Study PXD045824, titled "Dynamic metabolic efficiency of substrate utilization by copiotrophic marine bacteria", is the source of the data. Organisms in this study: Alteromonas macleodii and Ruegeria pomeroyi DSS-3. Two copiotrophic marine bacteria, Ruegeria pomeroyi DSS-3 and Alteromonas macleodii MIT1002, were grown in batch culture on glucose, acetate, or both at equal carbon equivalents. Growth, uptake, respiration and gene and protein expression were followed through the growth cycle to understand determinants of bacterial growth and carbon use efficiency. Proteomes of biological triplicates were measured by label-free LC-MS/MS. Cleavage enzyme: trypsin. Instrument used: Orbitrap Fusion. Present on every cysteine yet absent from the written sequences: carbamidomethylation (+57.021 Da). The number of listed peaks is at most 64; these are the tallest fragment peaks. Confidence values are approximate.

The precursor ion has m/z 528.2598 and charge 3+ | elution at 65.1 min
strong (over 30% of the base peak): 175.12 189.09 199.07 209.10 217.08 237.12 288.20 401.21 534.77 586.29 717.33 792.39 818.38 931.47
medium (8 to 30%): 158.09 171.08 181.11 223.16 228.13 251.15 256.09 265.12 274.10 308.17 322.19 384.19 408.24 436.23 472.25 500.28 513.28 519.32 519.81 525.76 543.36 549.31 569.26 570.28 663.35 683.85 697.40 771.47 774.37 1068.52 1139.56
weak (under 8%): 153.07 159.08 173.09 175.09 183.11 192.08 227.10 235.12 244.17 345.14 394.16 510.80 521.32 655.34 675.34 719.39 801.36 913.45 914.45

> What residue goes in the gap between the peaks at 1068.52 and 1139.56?
gap=71.04; residue=alanine (A); residue mass=71.04

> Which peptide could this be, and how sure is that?
DTGAVAHLTMNAPER (prob. 0.99)

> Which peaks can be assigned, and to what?
y1-NH3 (158.09), int. TG (159.08), y1 (175.12), int. AH-CO (181.11), a2 (189.09), b2-H2O (199.07), int. AH (209.10), b2 (217.08), int. HL-CO (223.16), int. PE (227.10), int. GAV (228.13), int. HL (251.15), b3-H2O (256.09), b3 (274.10), int. VAH (308.17), int. AHL (322.19), b4 (345.14), y3-NH3 (384.19), y3 (401.21), y4 (472.25), y9-H2O^2+ (525.76), y9^2+ (534.77), y5-NH3 (569.26), y10^2+ (570.28), y5 (586.29), y12^2+ (655.34), y13-NH3^2+ (675.34), y13^2+ (683.85), y6 (717.33), y7-NH3 (801.36), y7 (818.38), y8-H2O (913.45), y8-H2O isotope (914.45), y8 (931.47), y9 (1068.52), y10 (1139.56)

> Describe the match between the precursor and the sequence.
Computed m/z 528.2596, giving +0.4 ppm error.

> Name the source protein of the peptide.
Enoyl-CoA hydratase domain-containing protein 3, mitochondrial (SPO1687, Q5LSS9, Ruegeria pomeroyi), residues 8 to 22.